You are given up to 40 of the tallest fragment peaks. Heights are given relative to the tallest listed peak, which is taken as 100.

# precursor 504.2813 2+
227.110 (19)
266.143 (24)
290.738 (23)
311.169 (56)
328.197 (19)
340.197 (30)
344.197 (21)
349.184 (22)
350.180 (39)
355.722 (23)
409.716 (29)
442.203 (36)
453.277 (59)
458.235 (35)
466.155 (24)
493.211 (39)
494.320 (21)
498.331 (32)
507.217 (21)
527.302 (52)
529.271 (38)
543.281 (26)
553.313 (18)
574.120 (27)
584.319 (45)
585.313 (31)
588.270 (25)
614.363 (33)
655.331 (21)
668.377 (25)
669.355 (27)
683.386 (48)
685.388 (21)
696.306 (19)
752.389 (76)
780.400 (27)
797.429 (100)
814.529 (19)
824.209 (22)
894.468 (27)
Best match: IPNVMLLAH (very high)
Mods: none | Elemental formula: C46H78N12O11S | Calculated mass: 1006.5634 Da | Share of listed intensity explained: 33% | Neutral mass: 1006.548 Da
Marked peaks: y2 (227.110) | PNV internal (311.169) | y3 (340.197) | VML internal (344.197) | y4 (453.277) | y5 (584.319) | b6 (668.377) | y6 (683.386) | y7-NH3 (780.400) | y7 (797.429)

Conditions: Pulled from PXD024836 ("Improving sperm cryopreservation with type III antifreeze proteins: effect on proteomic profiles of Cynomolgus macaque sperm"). Sample details: organism: Macaca fascicularis; material: sperm. Proteolytic enzyme: trypsin. The data come from timsTOF Pro.